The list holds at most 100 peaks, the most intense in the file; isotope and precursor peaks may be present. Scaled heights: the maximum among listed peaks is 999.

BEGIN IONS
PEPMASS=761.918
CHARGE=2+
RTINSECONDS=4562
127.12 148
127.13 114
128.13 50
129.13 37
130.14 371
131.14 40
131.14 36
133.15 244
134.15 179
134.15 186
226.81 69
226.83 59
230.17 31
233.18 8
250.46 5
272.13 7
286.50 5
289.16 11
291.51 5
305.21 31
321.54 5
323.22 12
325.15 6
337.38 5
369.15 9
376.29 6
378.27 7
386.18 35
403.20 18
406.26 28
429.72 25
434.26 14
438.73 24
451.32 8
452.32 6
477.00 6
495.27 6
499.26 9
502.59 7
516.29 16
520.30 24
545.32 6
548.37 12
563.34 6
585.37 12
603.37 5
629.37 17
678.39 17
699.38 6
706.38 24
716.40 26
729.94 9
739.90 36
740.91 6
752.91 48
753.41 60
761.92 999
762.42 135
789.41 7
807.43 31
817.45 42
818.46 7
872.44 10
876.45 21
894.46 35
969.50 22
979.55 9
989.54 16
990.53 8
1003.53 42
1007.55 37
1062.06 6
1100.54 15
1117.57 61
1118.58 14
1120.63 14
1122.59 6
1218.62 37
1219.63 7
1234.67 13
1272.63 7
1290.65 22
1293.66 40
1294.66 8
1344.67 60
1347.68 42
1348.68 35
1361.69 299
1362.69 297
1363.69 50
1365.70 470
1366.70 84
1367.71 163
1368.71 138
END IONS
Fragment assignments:
y3+ +GGR: 289.16
y4+ +N: 403.20
y5+ +L: 516.29
y6+ +L: 629.37
y7+ +S: 716.40
y8+ +T: 817.45
y9+ +W: 1003.53
y10+ +N: 1117.57
b1+ +(+304.21)-T: 406.26
b2+ +N: 520.30
b3+ +W: 706.38
b4+ +T: 807.43
b5+ +S: 894.46
b6+ +L: 1007.55
b7+ +L: 1120.63
b8+ +N: 1234.67
y3-NH3+: 272.13
y4-NH3+: 386.18
y5-NH3+: 499.26
y7-NH3+: 699.38
y10-NH3+: 1100.54
b4-H2O+: 789.41
b5-H2O+: 876.45
b6-H2O+: 989.54
a1+: 378.27
a3+: 678.39
a6+: 979.55
p-H2O++: 752.91
p-NH3++: 753.41
p++: 761.92
tag ion: 305.21
tag reporter: 127.12
tag reporter: 127.13
tag reporter: 128.13
tag reporter: 129.13
tag reporter: 130.14
tag reporter: 131.14
tag reporter: 131.14
tag reporter: 133.15
tag reporter: 134.15
tag reporter: 134.15
p++ iso1: 762.42
y8+ iso1: 818.46
b6-H2O+ iso1: 990.53
Ranked matches: {"(+304.21)-TNWTSLLNGGR": "confident"}
Formula: C60[13C]7H108N18[15N]2O20
Cleavages seen: 8 of 10
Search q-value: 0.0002

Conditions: Enzymatic digestion was performed using trypsin. Acquisition was done on Orbitrap Fusion Lumos.